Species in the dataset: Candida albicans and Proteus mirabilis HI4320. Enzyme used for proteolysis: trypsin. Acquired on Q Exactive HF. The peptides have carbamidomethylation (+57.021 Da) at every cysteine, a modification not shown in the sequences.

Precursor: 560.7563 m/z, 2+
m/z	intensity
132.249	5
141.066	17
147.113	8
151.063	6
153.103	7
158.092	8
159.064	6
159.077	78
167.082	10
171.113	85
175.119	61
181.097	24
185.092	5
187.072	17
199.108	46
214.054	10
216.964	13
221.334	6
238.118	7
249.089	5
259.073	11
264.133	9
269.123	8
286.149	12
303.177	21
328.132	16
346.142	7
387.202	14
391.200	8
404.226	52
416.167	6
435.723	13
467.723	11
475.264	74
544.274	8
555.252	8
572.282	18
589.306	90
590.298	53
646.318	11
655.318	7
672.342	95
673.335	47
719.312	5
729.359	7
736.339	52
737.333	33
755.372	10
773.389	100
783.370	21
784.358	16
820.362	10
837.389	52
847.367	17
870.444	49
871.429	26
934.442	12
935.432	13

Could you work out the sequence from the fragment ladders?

Given a precursor m/z of 560.7563 and a charge of 2+, the neutral mass equals 1119.498 Da.

y series | from C-terminus | start H2O + H+ (19.018):
y1 175.119: +156.101 = R
y2 303.177: +128.058 = Q
y3 404.226: +101.049 = T
y4 475.264: +71.038 = A
y5 589.306: +114.042 = N
y6 736.339: +147.033 = M(+15.99)
y7 837.389: +101.050 = T
y8 934.442: +97.053 = P
Interval from the last y ion to the full peptide (MH+): 186.06 = a gap that fits W, or A + D, or E + G (order open)

Result: {186.06}PTM(ox)NATQR, incomplete where a mass is shown.

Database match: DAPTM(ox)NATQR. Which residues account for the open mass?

Gap 186.06 -> DA (186.064)
Whole peptide: calculated 1119.498 Da, measured 1119.498.

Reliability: very strong
Explained peaks:
175.12	y1
303.18	y2
404.23	y3
475.26	y4
589.31	y5
736.34	y6
837.39	y7
934.44	y8
467.72	y8++
187.07	b2
158.09	y1-NH3
286.15	y2-NH3
387.20	y3-NH3
572.28	y5-NH3
672.34	y6-CH4SO
719.31	y6-NH3
773.39	y7-CH4SO
820.36	y7-NH3
870.44	y8-CH4SO
435.72	y8-CH4SO++
159.08	a2
171.11	int(PT-CO)
181.10	int(PT-H2O)
199.11	int(PT)
249.09	int(TM(ox))
328.13	int(PTM(ox)-H2O)
346.14	int(PTM(ox))